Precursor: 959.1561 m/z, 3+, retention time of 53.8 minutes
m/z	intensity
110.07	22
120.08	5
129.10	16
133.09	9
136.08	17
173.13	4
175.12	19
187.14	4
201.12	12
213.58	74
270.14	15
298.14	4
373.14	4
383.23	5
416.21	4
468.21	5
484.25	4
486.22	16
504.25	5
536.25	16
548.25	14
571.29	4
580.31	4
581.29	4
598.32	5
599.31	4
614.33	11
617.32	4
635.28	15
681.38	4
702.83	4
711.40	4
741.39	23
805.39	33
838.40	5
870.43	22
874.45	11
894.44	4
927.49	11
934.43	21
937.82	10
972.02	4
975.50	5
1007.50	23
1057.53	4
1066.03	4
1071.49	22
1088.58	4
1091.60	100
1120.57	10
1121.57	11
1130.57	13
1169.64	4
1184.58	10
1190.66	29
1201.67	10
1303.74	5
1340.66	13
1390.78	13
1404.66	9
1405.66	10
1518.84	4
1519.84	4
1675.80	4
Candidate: LSDSTLKETLLNGVGYLHEGLSPM(ox)ER 99%
PTMs: oxidation on M24
Theoretical neutral mass: 2874.4433 Da
Precursor mass error: +1.1 ppm
Intensity explained: 53%
Backbone bonds with an ion: 15 of 25
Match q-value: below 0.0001
Protein match: U5 small nuclear ribonucleoprotein 200 kDa helicase (SNRNP200, O75643)
Residues the ladder does not order: L1-S2, D3-L6, N12-V14, G15-Y16, G20-L21, P23-E25
Fragment ions: 110.07 = immonium H; 136.08 = immonium Y; 173.13 = a2; 175.12 = y1; 201.12 = b2; 298.14 = b3-H2O; 484.25 = y4-CH4SO; 486.22 = b5-H2O; 504.25 = y9-CH4SO²⁺; 536.25 = y9²⁺; 548.25 = y4; 571.29 = y5-CH4SO; 599.31 = b6-H2O; 617.32 = b6; 635.28 = y5; 702.83 = y12²⁺; 741.39 = y7-CH4SO; 805.39 = y7; 870.43 = y8-CH4SO; 874.45 = b8; 894.44 = y16²⁺; 934.43 = y8; 937.82 = prec-CH4SO³⁺; 975.50 = b9; 1007.50 = y9-CH4SO; 1057.53 = y19-NH3²⁺; 1066.03 = y19²⁺; 1071.49 = y9; 1088.58 = b10; 1120.57 = y10-CH4SO; 1121.57 = y20-NH3²⁺; 1184.58 = y10; 1201.67 = b11; 1340.66 = y12-CH4SO; 1404.66 = y12; 1405.66 = y12 M+1

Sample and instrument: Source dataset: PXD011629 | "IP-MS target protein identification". Recorded for this sample: material: SDS-PAGE gel band of immunoprecipitate; treatment: immunoprecipitation with monoclonal antibody; extract: antibody pull-down, in-gel digest. Cleavage enzyme: trypsin. The spectra were recorded with HCD fragmentation.